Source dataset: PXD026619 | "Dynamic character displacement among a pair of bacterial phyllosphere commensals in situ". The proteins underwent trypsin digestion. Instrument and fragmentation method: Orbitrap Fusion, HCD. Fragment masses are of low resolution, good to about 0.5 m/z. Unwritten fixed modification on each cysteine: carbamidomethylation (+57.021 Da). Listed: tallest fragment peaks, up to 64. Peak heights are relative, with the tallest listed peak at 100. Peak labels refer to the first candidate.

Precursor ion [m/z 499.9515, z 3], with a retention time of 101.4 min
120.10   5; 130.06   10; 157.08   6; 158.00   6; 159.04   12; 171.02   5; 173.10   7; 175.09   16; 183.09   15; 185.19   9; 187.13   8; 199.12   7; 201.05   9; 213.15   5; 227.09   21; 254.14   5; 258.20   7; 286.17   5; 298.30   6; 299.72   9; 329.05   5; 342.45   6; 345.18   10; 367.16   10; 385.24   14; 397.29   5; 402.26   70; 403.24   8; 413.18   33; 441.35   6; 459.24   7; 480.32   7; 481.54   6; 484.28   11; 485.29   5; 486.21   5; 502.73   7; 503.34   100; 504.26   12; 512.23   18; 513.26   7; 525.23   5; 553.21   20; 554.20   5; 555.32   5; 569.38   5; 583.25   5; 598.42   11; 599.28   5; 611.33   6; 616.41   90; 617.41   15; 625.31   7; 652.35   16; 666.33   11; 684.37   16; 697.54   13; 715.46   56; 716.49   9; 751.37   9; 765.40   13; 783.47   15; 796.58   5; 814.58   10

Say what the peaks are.
y5 at 503.34, y6 at 616.41, y4 at 402.26, y7 at 715.46, y1 at 175.09, b6 at 684.37, y6 M+1 at 617.41, b2-H2O at 183.09, b7 at 783.47, y4-NH3 at 385.24, b7-H2O at 765.40, y5 M+1 at 504.26, W immonium at 159.04, y6-H2O at 598.42, b6-H2O at 666.33, y8 at 814.58, y3 at 345.18, b2 at 201.05, y7 M+1 at 716.49, y4 M+1 at 403.24, b5-H2O at 480.32, y6-H2O M+1 at 599.28, b3-H2O at 254.14

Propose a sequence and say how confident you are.
LSAPEWVVLTGGLR (0.99)

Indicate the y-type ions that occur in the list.
y1, y3, y4, y5, y6, y7 and y8.

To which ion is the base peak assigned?
Assignment for m/z 503.34: y5, i.e. the last 5 residues (TGGLR), charge 1+.